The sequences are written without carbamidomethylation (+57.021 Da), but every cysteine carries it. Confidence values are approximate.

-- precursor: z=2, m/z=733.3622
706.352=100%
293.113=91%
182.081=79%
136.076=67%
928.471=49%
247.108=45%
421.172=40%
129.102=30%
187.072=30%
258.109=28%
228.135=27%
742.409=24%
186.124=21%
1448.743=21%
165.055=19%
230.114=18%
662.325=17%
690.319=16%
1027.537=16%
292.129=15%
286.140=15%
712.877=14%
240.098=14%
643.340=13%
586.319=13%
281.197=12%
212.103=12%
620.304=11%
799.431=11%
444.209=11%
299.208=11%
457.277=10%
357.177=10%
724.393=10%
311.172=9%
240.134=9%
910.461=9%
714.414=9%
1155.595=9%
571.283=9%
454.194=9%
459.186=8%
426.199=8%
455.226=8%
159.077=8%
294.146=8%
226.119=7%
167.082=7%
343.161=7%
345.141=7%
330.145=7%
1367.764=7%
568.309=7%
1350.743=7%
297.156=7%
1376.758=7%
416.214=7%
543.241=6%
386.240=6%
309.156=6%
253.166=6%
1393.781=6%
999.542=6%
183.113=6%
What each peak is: 182.081 y1 | 186.124 b2 | 299.208 b3 | 386.240 b4 | 457.277 b5 | 586.319 b6 | 643.340 b7 | 742.409 b8 | 799.431 b9 | 928.471 b10 | 1027.537 b11 | 1155.595 b12 | 293.113 y2-H2O | 421.172 y3-H2O | 281.197 b3-H2O | 568.309 b6-H2O | 724.393 b8-H2O | 910.461 b10-H2O | 714.414 a8 | 999.542 a11 | 159.077 internal SA | 187.072 internal EG | 228.135 internal VQ | 230.114 internal QE-CO | 240.098 internal QE-H2O | 258.109 internal QE | 286.140 internal EGV | 343.161 internal EGVG | 345.141 internal SAEG | 357.177 internal EVQ | 136.076 immonium Y
Proposed peptide: GKISAEGVGEVQEY - high, 99%
Elemental formula: C63H100N16O24; Monoisotopic mass: 1464.7096 Da; Precursor mass error: +0.1 ppm; Bonds covered: 12 of 13; Source protein: Putative aldehyde dehydrogenase family 7 member A1 homolog (alh-9, P46562); Protein positions: 127-140; Organism: Caenorhabditis elegans; Order not shown by the fragments: G1-K2

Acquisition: Organism: Caenorhabditis elegans. Digest: chymotrypsin.